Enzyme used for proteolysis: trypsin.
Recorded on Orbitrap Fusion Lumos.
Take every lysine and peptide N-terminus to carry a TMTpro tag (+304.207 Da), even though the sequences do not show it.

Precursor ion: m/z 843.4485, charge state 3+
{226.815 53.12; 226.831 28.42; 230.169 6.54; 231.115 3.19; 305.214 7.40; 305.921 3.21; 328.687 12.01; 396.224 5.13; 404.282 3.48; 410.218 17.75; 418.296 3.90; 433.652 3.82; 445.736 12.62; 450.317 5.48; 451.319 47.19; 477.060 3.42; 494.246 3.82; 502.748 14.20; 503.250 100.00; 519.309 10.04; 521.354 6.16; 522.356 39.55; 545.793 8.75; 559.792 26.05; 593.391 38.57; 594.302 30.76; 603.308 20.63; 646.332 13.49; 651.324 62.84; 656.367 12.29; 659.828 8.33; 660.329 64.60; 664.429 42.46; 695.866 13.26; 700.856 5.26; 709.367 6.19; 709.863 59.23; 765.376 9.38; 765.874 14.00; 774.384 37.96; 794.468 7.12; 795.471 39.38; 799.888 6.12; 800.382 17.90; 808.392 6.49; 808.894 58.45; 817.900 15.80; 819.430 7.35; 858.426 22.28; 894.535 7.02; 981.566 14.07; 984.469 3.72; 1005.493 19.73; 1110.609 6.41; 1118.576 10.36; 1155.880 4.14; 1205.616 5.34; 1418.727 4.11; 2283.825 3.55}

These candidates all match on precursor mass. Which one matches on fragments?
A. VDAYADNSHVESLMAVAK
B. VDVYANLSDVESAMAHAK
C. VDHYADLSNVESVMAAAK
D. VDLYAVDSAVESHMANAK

Candidate C. Ion types: b and y; matched: 4 for A, 4 for B, 26 for C and 5 for D.

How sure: 99%
Ions assigned:
y(1)	451.319
y(2)	522.356
y(3)	593.391
y(4)	664.429
y(5)	795.471
y(6)	894.535
y(7)	981.566
y(8)	1110.609
b(1)	404.282
b(2)	519.309
b(3)	656.367
b(3)²⁺	328.687
b(4)	819.430
b(4)²⁺	410.218
b(5)²⁺	445.736
b(6)	1005.493
b(6)²⁺	503.250
b(7)	1118.576
b(7)²⁺	559.792
b(8)	1205.616
b(8)²⁺	603.308
b(9)²⁺	660.329
b(10)	1418.727
b(10)²⁺	709.863
b(11)²⁺	774.384
b(12)²⁺	817.900
b(6)-H2O²⁺	494.246
b(8)-H2O²⁺	594.302
b(9)-H2O²⁺	651.324
b(10)-H2O²⁺	700.856
b(11)-H2O²⁺	765.376
b(11)-NH3²⁺	765.874
b(12)-H2O²⁺	808.894
b(13)-H2O²⁺	858.426
int(VM)	231.115
tag ion	305.214